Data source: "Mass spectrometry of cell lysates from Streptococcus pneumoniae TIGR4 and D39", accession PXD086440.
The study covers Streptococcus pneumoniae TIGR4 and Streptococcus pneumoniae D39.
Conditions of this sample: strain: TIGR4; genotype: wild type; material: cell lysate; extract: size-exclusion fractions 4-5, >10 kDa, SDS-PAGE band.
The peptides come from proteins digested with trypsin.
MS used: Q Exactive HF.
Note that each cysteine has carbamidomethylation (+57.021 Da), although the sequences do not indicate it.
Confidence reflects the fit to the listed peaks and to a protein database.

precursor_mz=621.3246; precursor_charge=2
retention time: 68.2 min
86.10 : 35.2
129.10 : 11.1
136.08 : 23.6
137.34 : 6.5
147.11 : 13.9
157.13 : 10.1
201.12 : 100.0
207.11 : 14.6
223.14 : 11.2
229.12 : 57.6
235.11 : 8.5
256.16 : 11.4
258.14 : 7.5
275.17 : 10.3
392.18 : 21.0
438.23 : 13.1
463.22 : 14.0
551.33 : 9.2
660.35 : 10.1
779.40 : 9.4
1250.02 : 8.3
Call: DLAYIDIYQK [50%]; alternatively DLAYLDIYQK [50%]
Neutral mass: 1240.635 Da
Fragment ions for the leading candidate: imm. L/I (86.10) | y1-H2O (129.10) | imm. Y (136.08) | y1 (147.11) | a2 (201.12) | b2 (229.12) | y2-NH3 (258.14) | y2 (275.17) | int. YID (392.18) | y3 (438.23) | b4 (463.22)